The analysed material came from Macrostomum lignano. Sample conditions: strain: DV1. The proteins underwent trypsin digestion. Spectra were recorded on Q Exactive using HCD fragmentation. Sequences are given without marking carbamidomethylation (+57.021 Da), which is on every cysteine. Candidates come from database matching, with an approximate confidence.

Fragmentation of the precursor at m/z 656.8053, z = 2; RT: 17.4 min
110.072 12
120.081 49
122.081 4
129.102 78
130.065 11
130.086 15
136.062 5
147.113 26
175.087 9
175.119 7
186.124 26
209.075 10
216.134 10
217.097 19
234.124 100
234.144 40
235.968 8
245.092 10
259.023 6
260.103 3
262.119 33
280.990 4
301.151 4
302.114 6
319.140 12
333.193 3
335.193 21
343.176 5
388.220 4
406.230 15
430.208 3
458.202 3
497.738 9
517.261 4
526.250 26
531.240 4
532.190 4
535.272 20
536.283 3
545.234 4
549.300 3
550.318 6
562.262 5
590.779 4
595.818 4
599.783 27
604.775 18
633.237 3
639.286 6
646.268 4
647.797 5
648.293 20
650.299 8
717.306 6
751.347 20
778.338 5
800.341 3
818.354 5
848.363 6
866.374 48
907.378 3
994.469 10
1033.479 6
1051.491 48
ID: NFGKDTDEATSK
Certainty: confident
PTMs: none | Formula: C54H85N15O23 | Precursor error: +1.3 ppm | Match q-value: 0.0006 | Observed mass: 1311.596 Da
Peak labels:
* 120.081 = imm F
* 129.102 = y1-H2O
* 130.086 = y1-NH3
* 147.113 = y1
* 186.124 = internal GK
* 216.134 = y2-H2O
* 234.124 = a2
* 234.144 = y2
* 245.092 = b2-NH3
* 262.119 = b2
* 301.151 = internal GKD
* 302.114 = b3-NH3
* 319.140 = b3
* 333.193 = internal FGK
* 335.193 = y3
* 388.220 = y4-H2O
* 406.230 = y4
* 430.208 = b4-NH3
* 497.738 = y9 2+
* 517.261 = y5-H2O
* 526.250 = y10 2+
* 535.272 = y5
* 545.234 = b5-NH3
* 562.262 = b5
* 590.779 = y11-H2O 2+
* 599.783 = y11 2+
* 647.797 = precursor-H2O 2+
* 648.293 = precursor-NH3 2+
* 650.299 = y6
* 751.347 = y7
* 778.338 = b7
* 848.363 = y8-H2O
* 866.374 = y8
* 907.378 = b8
* 994.469 = y9
* 1033.479 = y10-H2O
* 1051.491 = y10